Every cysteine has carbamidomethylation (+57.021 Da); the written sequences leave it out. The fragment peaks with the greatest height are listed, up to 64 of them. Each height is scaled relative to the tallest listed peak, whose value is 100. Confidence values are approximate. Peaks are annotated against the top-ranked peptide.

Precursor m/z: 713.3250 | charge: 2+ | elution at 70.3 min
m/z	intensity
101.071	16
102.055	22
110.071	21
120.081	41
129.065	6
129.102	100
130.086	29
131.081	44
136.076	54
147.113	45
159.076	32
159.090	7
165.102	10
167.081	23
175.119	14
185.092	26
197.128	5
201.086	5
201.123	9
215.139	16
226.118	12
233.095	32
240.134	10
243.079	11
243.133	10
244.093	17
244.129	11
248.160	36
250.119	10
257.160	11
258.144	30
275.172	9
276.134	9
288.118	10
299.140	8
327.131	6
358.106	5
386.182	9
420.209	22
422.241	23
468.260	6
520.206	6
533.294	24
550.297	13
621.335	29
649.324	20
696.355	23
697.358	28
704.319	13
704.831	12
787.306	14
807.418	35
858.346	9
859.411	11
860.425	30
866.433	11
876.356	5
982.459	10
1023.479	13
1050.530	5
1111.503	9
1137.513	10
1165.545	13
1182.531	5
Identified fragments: 147.113 (y1 +K), 275.172 (y2 +Q), 422.241 (y3 +F), 550.297 (y4 +Q), 621.335 (y5 +A), 807.418 (y6 +W), 468.260 (y7²⁺ +K), 1050.530 (y8 +D), 1165.545 (y9 +D), 876.356 (b7), 129.102 (y1-H2O), 130.086 (y1-NH3), 257.160 (y2-H2O), 258.144 (y2-NH3), 243.079 (b2-H2O), 358.106 (b3-H2O), 787.306 (b6-H2O), 858.346 (b7-H2O), 102.055 (a1), 233.095 (a2), 704.319 (precursor-H2O²⁺), 386.182 (int(WAQ)), 101.071 (immonium Q), 120.081 (immonium F), 159.090 (immonium W)
Peptide candidates:
- EMDDKWAQFQK (0.99)
Chemical formula: C63H92N16O20S
Monoisotopic mass: 1424.6395 Da
Precursor error: -2.8 ppm
Matched intensity: 45%
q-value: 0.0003
Observed mass: 1424.635 Da
Order not fixed by the main ion series: E1-M2
Apparently also in the isolation window: SAENYYYLGDTK, charge 2, m/z 712.32; its peaks: 159.076 (b2), 248.160 (y2), 288.118 (b3), 420.209 (y4), 533.294 (y5), 696.355 (y6)

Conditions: The origin of the sample is Mytilus edulis. Experimental condition: material: digestive gland mitochondria; extract: phosphoprotein enrichment; treatment: hypoxia-reoxygenation (10 min anoxia, 15 min reoxygenation). Proteolysis was carried out with trypsin. Mass spectrometer used: Q Exactive.